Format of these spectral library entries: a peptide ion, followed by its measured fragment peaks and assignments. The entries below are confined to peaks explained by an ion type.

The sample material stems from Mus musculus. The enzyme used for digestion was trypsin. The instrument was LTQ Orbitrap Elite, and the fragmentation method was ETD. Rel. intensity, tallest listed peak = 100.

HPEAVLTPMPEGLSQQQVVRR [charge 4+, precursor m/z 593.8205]
```
159.101 37 z1
252.146 47 c2
381.188 50 c3
452.225 20 c4
492.781 5 z8²⁺
549.319 28 z9²⁺
551.295 42 c5
577.832 23 z10²⁺
642.347 17 z11²⁺
664.380 100 c6
756.399 31 z13²⁺
756.895 32 z13²⁺ 13C
770.459 5 z6+H
855.449 82 z15²⁺
862.481 39 c8
911.989 31 z16²⁺
961.530 11 z17²⁺
962.026 15 z17²⁺ 13C
985.551 8 z8+H
997.041 31 z18²⁺
1061.567 26 z19²⁺
1090.570 9 c10
1108.089 35 c20²⁺
1155.658 7 z10+H
1219.606 19 c11
1276.635 17 c12
1389.710 6 c13
1512.795 15 z13+H
1994.077 11 z18+H
```
Posterior probability: 0.98

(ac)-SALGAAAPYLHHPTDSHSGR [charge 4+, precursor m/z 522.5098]
```
159.101 37 z1
303.154 59 z3
440.213 27 z4
489.221 100 z9²⁺
527.243 19 z5
557.754 8 z10²⁺
558.253 9 z10²⁺ 13C
614.299 9 z11²⁺
642.271 27 z6
647.989 10 z19³⁺
648.322 13 z19³⁺ 13C
673.355 8 c13²⁺
698.379 11 c8
723.881 26 c14²⁺
743.319 11 z7
781.391 21 c15²⁺
824.907 28 c16²⁺
850.904 7 z16²⁺
893.439 54 c17²⁺
935.955 6 z18²⁺
965.471 44 c19²⁺
974.530 7 c10
977.425 8 z9
978.441 47 z9+H
1111.593 67 c11
1228.589 6 z11+H
1648.803 6 c16
1649.818 10 c16 13C
1785.882 8 c17
1786.893 14 c17 13C
1872.903 7 c18
1929.953 8 c19
```
Posterior probability: 0.99

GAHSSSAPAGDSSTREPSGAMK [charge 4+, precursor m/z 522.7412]
```
262.135 16 z2
283.152 100 c3
333.170 47 z3
370.186 20 c4
390.195 44 z4
430.216 42 z8²⁺
457.215 49 c5
480.742 20 z9²⁺
544.246 56 c6
567.775 20 z11²⁺
568.275 22 z11²⁺ 13C
625.288 43 z12²⁺
648.627 25 z20³⁺
648.958 32 z20³⁺ 13C
653.799 21 z13²⁺
672.311 26 z21³⁺
703.329 50 z7
712.341 25 c8
773.360 41 z16²⁺
783.386 55 c9
816.872 23 z17²⁺
840.396 43 c10
850.385 49 c18²⁺
878.900 34 c19²⁺
879.394 57 c19²⁺ 13C
903.907 80 z19²⁺
955.429 27 c11
979.939 47 c21²⁺
980.441 68 c21²⁺ 13C
1129.498 25 c13
1135.551 18 z11+H
1230.538 28 c14
1959.895 16 y20
```
Posterior probability: 0.99

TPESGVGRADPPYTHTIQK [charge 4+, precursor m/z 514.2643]
```
131.094 6 z1
147.113 10 y1
216.135 43 c2
259.153 40 z2
345.178 100 c3
372.239 17 z3
432.210 91 c4
473.285 30 z4
489.232 45 c5
588.298 10 c6
592.298 14 z10²⁺
610.346 47 z5
626.363 33 y5
645.321 39 c7
705.865 37 z12²⁺
711.391 11 z6
723.355 45 c14²⁺
783.912 32 z14²⁺
784.413 34 z14²⁺ 13C
791.891 38 c15²⁺
801.422 6 c8
812.424 68 z15²⁺
842.409 17 c16²⁺
855.940 77 z16²⁺
872.454 11 c9
898.954 40 c17²⁺
920.457 32 z17²⁺
962.983 47 c18²⁺
1184.591 8 z10+H
1411.742 11 z12+H
1624.841 29 z15+H
1711.869 17 z16+H
1712.878 22 z16+H 13C
1840.932 13 z17+H
```
Posterior probability: 0.99

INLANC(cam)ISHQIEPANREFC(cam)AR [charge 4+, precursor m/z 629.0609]
```
159.101 41 z1
175.119 9 y1
230.138 18 z2
245.162 13 c2
429.283 71 c4
537.238 100 z4
543.327 50 c5
617.282 51 z10²⁺
666.278 48 z5
673.829 20 z11²⁺
737.854 29 z12²⁺
738.359 32 z12²⁺ 13C
757.366 12 z19³⁺
789.903 17 c14²⁺
795.376 32 z20³⁺
806.386 25 z13²⁺
816.434 9 c7
846.925 16 c15²⁺
903.475 24 c8
924.982 50 c16²⁺
936.422 11 z7
989.504 90 c17²⁺
1040.528 35 c9
1043.480 54 z17²⁺
1063.031 67 c18²⁺
1135.550 13 z19²⁺
1143.047 14 c19²⁺
1168.587 21 c10
1178.578 59 c20²⁺
1192.572 11 z20²⁺
1281.682 49 c11
1475.701 14 z12+H
1612.765 10 z13+H
```
Posterior probability: 0.99

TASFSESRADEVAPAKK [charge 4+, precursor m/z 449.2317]
```
190.119 28 c2
259.189 23 z2
260.196 20 z2+H
275.208 19 y2
277.151 95 c3
299.196 16 z6²⁺
363.718 40 z7²⁺
421.231 19 z8²⁺
424.220 95 c4
456.749 24 z9²⁺
498.317 56 z5
511.250 18 c5
534.801 74 z10²⁺
578.318 48 z11²⁺
640.295 48 c6
642.837 16 z12²⁺
649.307 47 c12²⁺
686.354 100 z13²⁺
726.429 26 z7
727.441 21 z7+H
759.889 80 z14²⁺
803.408 33 z15²⁺
803.907 44 z15²⁺ 13C
832.917 89 c16²⁺
842.460 15 z8+H
954.467 26 c9
1198.535 40 c11
1297.614 24 c12
1298.612 29 c12 13C
1372.711 30 z13+H
1519.780 31 z14+H
```
Posterior probability: 0.99